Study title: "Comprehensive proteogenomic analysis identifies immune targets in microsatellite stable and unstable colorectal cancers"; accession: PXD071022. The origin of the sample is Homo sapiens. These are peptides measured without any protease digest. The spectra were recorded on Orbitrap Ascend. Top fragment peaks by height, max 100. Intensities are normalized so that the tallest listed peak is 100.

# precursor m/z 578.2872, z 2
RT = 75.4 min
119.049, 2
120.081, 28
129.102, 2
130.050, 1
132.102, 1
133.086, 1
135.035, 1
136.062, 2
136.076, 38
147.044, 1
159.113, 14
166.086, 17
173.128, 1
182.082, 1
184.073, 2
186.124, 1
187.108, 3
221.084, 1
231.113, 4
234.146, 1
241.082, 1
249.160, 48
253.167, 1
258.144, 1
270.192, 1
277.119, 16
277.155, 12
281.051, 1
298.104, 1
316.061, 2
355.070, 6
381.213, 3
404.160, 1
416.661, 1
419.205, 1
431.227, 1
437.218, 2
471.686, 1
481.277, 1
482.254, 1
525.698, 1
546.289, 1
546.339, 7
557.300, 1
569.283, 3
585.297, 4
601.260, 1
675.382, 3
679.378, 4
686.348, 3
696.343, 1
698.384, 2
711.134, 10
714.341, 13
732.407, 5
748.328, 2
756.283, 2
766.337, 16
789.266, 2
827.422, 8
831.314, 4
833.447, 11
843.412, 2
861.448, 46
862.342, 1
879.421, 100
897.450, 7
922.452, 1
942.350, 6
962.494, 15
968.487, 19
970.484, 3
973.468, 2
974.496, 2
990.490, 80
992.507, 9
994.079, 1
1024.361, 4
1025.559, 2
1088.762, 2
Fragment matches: 166.086 -> y1+, 766.337 -> y6+, 879.421 -> y7+, 992.507 -> y8+, 277.155 -> b2+, 546.339 -> b4+, 675.382 -> b5+, 732.407 -> b6+, 861.448 -> b7+, 431.227 -> b7++, 990.490 -> b8+, 277.119 -> y2-H2O+, 748.328 -> y6-H2O+, 974.496 -> y8-H2O+, 973.468 -> b8-NH3+, 249.160 -> a2+, 833.447 -> a7+, 962.494 -> a8+, 569.283 -> prec-H2O++, 270.192 -> int. LR, 120.081 -> imm F, 136.076 -> imm Y
Call: YLLREGEEF
Estimated confidence: 99%
Lower-ranked matches: none in contention
Molecular formula: C53H78N12O17; Theoretical neutral mass: 1154.5608 Da; Mass error: -0.8 ppm; Intensity explained: 73%; Bond coverage: 8 of 8; From protein: Mast/stem cell growth factor receptor Kit (KIT, P10721); Protein positions: 221-229; Residues whose order the peaks leave open: none